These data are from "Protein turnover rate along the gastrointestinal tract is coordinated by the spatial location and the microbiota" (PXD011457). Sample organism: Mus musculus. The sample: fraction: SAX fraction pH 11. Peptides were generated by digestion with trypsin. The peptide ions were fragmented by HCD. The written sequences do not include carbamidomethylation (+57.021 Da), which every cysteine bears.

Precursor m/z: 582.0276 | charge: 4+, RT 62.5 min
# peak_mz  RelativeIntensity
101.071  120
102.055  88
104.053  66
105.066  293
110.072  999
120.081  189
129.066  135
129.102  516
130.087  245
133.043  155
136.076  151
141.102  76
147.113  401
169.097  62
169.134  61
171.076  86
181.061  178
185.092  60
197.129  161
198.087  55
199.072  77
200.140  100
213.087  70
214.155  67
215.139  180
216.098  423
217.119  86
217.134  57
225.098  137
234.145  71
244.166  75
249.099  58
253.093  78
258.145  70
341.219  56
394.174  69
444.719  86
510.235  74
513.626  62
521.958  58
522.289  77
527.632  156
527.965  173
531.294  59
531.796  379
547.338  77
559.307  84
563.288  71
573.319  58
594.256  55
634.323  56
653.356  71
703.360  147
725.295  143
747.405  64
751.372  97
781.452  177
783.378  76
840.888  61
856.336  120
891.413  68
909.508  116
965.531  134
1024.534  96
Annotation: 101.071 (immonium Q); 104.053 (immonium M); 110.072 (immonium H); 120.081 (immonium F); 129.102 (y1-H2O); 130.087 (y1-NH3); 133.043 (immonium C(cam)); 147.113 (y1); 198.087 (b2-H2O); 199.072 (b2-NH3); 216.098 (b2); 547.338 (y4); 703.360 (y11++); 781.452 (y6); 783.378 (y12++); 840.888 (y13++); 891.413 (y14++); 909.508 (y7); 1024.534 (y8)
First choice: SQTNLTDCPFHDQPHLMRK (0.99)
Modified residues: only the fixed ones | Chemical formula: C98H153N31O31S2 | Calculated monoisotopic mass: 2324.0790 Da | Precursor error: +1.0 ppm | Bond coverage: 10 of 18 | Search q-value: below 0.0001 | Protein match: Cystatin-C (Cst3, P21460) | Position in protein: 96-114 | Organism: Mus musculus
Probable second peptide in the scan: HSVGELQHMMAECSK, 3+, precursor 581.93. Ions: 225.098 (b2); 234.145 (y2); 394.174 (y3); 594.256 (y5); 725.295 (y6); 751.372 (b7); 856.336 (y7)